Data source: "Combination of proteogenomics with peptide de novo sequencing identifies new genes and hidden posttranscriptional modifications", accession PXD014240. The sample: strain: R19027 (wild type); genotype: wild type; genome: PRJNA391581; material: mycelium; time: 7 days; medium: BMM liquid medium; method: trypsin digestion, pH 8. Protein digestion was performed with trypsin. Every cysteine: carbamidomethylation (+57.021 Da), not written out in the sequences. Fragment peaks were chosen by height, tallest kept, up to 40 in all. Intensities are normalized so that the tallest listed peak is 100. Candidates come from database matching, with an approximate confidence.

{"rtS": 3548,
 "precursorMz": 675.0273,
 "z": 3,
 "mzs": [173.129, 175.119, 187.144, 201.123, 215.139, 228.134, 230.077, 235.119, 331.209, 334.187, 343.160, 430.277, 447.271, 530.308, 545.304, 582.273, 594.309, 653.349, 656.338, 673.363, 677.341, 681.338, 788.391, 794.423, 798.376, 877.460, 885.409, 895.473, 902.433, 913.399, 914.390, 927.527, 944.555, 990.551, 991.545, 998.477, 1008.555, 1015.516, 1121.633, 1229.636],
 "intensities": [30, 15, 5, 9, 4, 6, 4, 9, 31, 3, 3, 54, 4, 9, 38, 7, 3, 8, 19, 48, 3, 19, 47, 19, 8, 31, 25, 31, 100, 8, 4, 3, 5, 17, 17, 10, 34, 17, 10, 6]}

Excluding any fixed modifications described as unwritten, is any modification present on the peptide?
Yes, the peptide has oxidation on M3.

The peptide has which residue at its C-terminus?
Arginine, i.e. R.

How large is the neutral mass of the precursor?
The value is 2022.060 Da, the product of (m/z − 1.00728) and 3.

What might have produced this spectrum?
1. SIM[Oxidation]PHVITLLNDQDVGVR	0.99

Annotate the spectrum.
173.129 → a2
175.119 → y1
187.144 → IT-CO internal
201.123 → b2
215.139 → IT internal
228.134 → LN internal
230.077 → ND internal
235.119 → PH internal
331.209 → y3
334.187 → PHV internal
343.160 → LND internal
430.277 → y4
447.271 → PHVI internal
545.304 → y5
582.273 → b5
653.349 → a6
656.338 → y6-NH3
673.363 → y6
681.338 → b6
788.391 → y7
794.423 → b7
877.460 → b8-H2O
885.409 → y8-NH3
895.473 → b8
902.433 → y8
944.555 → b9-CH4SO
990.551 → b9-H2O
1008.555 → b9
1015.516 → y9
1121.633 → b10
1229.636 → y11